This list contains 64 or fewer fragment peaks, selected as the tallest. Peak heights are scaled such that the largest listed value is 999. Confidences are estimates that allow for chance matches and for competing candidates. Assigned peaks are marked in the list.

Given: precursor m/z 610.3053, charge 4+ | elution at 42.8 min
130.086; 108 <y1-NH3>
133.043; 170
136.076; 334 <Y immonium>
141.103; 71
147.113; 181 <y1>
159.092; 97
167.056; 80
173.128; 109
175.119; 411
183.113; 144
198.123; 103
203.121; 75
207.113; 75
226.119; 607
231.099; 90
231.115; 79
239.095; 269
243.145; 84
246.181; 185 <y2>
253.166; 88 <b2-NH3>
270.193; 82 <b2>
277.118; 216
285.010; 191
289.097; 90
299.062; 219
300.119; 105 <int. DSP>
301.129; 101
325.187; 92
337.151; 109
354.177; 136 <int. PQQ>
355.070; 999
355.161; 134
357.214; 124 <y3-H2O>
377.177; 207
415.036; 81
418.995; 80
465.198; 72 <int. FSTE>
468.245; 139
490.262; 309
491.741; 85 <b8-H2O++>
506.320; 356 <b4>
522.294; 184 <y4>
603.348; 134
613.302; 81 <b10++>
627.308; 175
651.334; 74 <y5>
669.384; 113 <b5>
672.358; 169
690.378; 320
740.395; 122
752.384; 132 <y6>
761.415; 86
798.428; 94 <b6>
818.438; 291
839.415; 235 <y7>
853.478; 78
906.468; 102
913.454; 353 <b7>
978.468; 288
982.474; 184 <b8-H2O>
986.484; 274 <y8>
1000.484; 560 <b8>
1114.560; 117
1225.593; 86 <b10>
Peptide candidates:
#1 IRVHYEDSPQQVFSTEFEVK	confident, 99%
Modified residues: none
Elemental formula: C110H164N28O35
Calculated monoisotopic mass: 2437.1914 Da
Mass error: +0.3 ppm
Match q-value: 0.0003
Protein's organism: Equus caballus
Measured neutral mass: 2437.192 Da

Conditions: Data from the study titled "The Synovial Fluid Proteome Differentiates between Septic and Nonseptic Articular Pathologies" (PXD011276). The sample analysed here came from Equus caballus. Recorded for this sample: material: synovial fluid; health: healthy; collection: post mortem, abattoir; extract: ProteoMiner low-abundance protein enrichment, on-bead tryptic digest. Cleaved with trypsin. Data were collected on Q Exactive.